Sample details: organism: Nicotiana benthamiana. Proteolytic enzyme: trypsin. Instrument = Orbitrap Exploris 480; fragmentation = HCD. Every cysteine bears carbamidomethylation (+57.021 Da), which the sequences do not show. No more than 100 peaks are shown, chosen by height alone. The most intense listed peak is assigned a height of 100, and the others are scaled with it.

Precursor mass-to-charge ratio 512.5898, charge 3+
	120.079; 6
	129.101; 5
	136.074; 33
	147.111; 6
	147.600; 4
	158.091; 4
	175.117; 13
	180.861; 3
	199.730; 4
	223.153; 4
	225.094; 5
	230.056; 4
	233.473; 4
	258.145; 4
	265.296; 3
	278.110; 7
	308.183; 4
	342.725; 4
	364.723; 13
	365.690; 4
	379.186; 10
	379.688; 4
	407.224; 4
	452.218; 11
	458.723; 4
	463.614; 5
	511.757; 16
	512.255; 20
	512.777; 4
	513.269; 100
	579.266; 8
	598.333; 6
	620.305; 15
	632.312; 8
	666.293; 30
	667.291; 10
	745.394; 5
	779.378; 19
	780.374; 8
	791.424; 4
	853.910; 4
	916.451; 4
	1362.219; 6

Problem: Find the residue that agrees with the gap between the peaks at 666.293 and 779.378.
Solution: A residue mass of 113.084, that of leucine or isoleucine (L/I), matches the observed gap of 113.085.

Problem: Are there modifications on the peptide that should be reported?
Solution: No reportable modification.

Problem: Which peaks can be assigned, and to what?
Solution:
- 175.117: y1 +R
- 579.266: y4 +PCF
- 666.293: y5 +S
- 779.378: y6 +I
- 916.451: y7 +H
- 458.723: y7²⁺
- 225.094: b2 +HS
- 452.218: b4 +NI
- 620.305: b6 +PA
- 379.186: b7²⁺ +H
- 158.091: y1-NH3
- 120.079: imm(F)
- 379.688: b7²⁺ 13C
- 667.291: y5 13C
- 780.374: y6 13C

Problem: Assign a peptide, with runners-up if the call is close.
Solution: HSNIPAHISPCFR (0.99)

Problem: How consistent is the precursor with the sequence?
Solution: Calc. m/z 512.5894, error +0.8 ppm.

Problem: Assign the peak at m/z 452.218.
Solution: The ion observed at m/z 452.218 is b4. It represents the first 4 residues (HSNI), charge 1+.